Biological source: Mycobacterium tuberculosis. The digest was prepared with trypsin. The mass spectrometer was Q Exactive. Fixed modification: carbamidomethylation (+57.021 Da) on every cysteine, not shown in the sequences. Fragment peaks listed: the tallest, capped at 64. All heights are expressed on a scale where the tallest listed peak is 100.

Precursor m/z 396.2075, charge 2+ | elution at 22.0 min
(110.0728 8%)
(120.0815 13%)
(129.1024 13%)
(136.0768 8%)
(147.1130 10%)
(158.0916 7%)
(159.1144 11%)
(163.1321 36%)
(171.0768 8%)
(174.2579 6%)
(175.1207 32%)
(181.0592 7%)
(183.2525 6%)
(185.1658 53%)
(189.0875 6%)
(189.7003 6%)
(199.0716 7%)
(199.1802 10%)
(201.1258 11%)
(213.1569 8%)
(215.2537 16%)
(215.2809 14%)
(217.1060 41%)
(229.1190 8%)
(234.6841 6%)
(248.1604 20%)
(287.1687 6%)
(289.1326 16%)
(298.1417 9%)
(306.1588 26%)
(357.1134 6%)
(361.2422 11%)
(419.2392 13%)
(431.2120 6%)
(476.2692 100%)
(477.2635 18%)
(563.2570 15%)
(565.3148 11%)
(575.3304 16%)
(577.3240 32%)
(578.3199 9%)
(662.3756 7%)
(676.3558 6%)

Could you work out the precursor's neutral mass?
Result 790.400 Da; calc: (m/z − 1.00728) × 2.

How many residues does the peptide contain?
Number of residues: 7.

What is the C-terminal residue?
R = arginine.

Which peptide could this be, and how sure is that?
ESVGLMR (prob. 0.99)

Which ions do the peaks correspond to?
* 476.2692 = y4
* 175.1207 = y1
* 306.1588 = y2
* 575.3304 = y5
* 289.1326 = y2-NH3
* 419.2392 = y3
* 298.1417 = b3-H2O
* 662.3756 = y6
* 158.0916 = y1-NH3
* 199.0716 = b2-H2O
* 189.0875 = a2

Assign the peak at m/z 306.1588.
The annotation at m/z 306.1588 is y2, which stands for the last 2 residues (MR), charge 1+.